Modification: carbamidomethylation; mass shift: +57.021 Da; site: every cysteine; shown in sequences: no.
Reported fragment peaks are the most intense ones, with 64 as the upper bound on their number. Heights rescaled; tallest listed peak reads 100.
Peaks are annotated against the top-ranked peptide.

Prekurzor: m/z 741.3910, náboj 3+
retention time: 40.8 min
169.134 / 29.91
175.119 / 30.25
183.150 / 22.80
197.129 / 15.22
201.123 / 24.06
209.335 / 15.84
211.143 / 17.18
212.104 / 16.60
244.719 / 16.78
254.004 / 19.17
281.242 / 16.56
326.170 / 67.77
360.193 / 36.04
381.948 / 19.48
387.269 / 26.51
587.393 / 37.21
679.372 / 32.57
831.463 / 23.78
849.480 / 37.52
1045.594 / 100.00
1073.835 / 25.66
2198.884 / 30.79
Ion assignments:
| m/z | ion |
|---|---|
| 679.372 | y7 |
| 849.480 | y9 +GI |
| 1045.594 | y11 +PV |
| 360.193 | b3 +M(ox)LV |
| 201.123 | y4-NH3++ |
| 831.463 | y9-H2O |
| 197.129 | b2-CH4SO |
Top hit: M(ox)LVVGAESTICPVGIGGFASIK
How sure: 60%
Observed mass: 2221.151 Da

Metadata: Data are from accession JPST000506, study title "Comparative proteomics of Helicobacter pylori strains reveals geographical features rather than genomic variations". The sample: organism: Helicobacter pylori. Cleaved with trypsin.